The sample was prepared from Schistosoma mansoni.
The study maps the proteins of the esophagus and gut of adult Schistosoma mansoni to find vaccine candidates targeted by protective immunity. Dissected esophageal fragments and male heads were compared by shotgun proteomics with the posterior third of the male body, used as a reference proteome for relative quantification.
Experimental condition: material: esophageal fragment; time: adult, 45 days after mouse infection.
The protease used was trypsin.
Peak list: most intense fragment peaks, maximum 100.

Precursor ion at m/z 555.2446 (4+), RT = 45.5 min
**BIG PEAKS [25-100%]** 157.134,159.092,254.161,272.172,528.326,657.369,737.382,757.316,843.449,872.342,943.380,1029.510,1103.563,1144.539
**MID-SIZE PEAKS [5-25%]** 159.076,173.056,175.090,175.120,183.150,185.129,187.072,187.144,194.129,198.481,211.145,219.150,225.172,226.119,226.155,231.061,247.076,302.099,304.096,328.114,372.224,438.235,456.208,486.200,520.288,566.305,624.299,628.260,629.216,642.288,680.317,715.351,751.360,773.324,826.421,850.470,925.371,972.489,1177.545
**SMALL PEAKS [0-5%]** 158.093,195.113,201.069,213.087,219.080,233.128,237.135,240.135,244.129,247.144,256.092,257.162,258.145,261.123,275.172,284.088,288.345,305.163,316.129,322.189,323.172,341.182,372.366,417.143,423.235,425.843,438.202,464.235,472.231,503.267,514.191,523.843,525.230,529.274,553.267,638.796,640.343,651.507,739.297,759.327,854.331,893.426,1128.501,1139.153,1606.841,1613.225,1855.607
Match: KPDDWDDAMDGEWERPQK
Confidence in the match: 0.99
Modified residues: none; Chemical formula: C95H136N26O34S; Calculated monoisotopic mass: 2216.9433 Da; Explained intensity: 60%; Cleavages seen: 15 of 17
Labelled peaks: {"159.076": "int(DA-CO)", "159.092": "imm. W", "173.056": "int(DG)", "187.072": "int(DA)", "213.087": "int(PD)", "219.080": "int(MD-CO)", "226.119": "int(PQ)", "226.155": "b2", "231.061": "int(DD)", "247.076": "int(MD)", "254.161": "int(RP)", "257.162": "y2-H2O", "258.145": "y2-NH3", "275.172": "y2", "302.099": "int(DDA)", "304.096": "int(MDG)", "316.129": "int(EW)", "323.172": "b3-H2O", "328.114": "int(PDD)", "341.182": "b3", "372.224": "y3", "417.143": "int(DDW)", "438.202": "b4-H2O", "456.208": "b4", "472.231": "int(WER)", "514.191": "int(PDDW)", "528.326": "y4", "629.216": "int(PDDWD)", "640.343": "y5-NH3", "642.288": "b5", "657.369": "y5", "757.316": "b6", "826.421": "y6-NH3", "843.449": "y6", "854.331": "b7-H2O", "872.342": "b7", "925.371": "b8-H2O", "943.380": "b8", "972.489": "y7", "1029.510": "y8", "1144.539": "y9"}
Likely co-fragmented peptide: IAPRPASGPLRPIVNC[+57.0215]PTFR (4+, m/z 555.56): y1 175.120, b2 185.129, y2 322.189, y3 423.235, y4 520.288, y5 680.317, y7 893.426, y9 1103.563